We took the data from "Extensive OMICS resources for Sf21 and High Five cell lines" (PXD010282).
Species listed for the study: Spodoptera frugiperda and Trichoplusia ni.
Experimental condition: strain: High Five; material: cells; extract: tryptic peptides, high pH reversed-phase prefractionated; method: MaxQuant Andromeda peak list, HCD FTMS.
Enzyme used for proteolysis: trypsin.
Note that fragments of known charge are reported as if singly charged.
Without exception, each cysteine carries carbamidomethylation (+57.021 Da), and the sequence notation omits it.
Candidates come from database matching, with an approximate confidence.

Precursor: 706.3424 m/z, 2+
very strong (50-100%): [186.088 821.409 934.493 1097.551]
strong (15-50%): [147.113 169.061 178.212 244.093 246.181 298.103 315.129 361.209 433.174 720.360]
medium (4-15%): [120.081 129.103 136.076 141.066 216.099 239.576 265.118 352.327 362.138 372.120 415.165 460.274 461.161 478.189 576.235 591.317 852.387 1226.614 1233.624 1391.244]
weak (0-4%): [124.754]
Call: ANEYLTEMVDVK - 0.99
Modified residues: none | Mass error: +0.1 ppm | Backbone bonds with an ion: 10 of 11 | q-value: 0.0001 | Protein: Uncharacterized protein LOC113504102 (LOC113504102, A0A7E5WMQ4) | Location: 214-225 | Protein's organism: Trichoplusia ni | Precursor neutral mass: 1410.670 Da
Peak assignments: {"y1-H2O+": 129.103, "Y immonium": 136.076, "y1+": 147.113, "b2-NH3+": 169.061, "b2+": 186.088, "int. NE-CO": 216.099, "int. NE": 244.093, "y2+": 246.181, "b3-NH3+": 298.103, "b3+": 315.129, "y3+": 361.209, "int. TEM": 362.138, "y4+": 460.274, "b4-NH3+": 461.161, "b4+": 478.189, "y5+": 591.317, "y6+": 720.360, "y7+": 821.409, "y8+": 934.493, "y9+": 1097.551}